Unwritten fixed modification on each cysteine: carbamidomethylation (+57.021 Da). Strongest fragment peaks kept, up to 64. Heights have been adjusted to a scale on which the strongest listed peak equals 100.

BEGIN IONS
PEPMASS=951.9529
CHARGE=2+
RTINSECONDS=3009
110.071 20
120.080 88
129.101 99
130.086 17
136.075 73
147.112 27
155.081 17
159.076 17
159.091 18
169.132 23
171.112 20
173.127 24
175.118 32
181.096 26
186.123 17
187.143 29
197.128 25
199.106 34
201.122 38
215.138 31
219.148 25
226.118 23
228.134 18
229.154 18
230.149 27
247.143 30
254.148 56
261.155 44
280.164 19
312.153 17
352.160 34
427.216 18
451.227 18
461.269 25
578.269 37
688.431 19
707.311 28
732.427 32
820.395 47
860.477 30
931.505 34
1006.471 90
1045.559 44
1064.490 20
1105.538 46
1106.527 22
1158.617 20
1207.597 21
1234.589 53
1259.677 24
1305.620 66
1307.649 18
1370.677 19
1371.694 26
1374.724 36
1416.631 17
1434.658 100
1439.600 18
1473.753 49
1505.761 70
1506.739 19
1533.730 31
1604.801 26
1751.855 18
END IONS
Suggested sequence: GNPTVEAEVWLESGAMGR (0.99)
Elemental formula: C81H127N23O28S; Matched intensity: 29%; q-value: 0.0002; Precursor neutral mass: 1901.891 Da; Order taken from the database: G1-T4, S13-G17
Peak identities: y1 +R at 175.118; y6 at 578.269; y7 +E at 707.311; y8 +L at 820.395; y9 +W at 1006.471; y10 +V at 1105.538; y11 +E at 1234.589; y12 +A at 1305.620; y13 +E at 1434.658; y14 +V at 1533.730; b4-H2O at 352.160; b5-H2O at 451.227; internal PTVE at 427.216; immonium W at 159.091

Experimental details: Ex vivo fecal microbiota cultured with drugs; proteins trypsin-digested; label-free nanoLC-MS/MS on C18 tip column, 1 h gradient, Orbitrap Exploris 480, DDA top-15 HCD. The sample: organism: human gut metagenome; material: feces (ex vivo cultured gut microbiota). Protease for the digest: trypsin. MS2 spectra: HCD, acquired on Orbitrap Exploris 480.